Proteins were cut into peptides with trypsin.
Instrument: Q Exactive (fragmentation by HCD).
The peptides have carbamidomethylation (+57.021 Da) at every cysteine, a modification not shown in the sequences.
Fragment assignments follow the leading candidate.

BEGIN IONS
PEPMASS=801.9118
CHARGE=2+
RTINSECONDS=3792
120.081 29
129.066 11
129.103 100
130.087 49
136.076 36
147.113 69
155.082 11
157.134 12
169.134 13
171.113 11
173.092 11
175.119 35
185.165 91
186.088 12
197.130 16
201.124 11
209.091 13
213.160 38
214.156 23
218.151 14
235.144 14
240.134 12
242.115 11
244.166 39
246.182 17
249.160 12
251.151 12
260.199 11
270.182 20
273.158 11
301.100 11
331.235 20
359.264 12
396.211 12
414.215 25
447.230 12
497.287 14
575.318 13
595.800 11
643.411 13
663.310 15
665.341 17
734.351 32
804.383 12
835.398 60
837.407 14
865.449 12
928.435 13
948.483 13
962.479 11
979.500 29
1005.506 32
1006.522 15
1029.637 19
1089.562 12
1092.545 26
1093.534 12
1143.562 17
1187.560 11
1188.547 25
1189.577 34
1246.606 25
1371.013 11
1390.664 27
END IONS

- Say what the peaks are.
  147.113 y1, 218.151 y2, 331.235 y3, 734.351 y7, 835.398 y8, 948.483 y9, 1005.506 y10, 1092.545 y11, 1246.606 y13, 1390.664 y15, 213.160 b2, 270.182 b3, 129.103 y1-H2O, 130.087 y1-NH3, 201.124 y2-NH3, 185.165 a2, 242.115 int. SGP

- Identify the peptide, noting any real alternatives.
  1) VIGSGPSGLTCAGDLAK (99%)

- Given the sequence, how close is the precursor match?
  +0.5 ppm, based on a calculated m/z of 801.9114.

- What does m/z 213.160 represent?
  That's b2 at m/z 213.160, in other words the first 2 residues (VI), charge 1+.

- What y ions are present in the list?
  y1, y2, y3, y7, y8, y9, y10, y11, y13 and y15.

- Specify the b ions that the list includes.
  b2 and b3.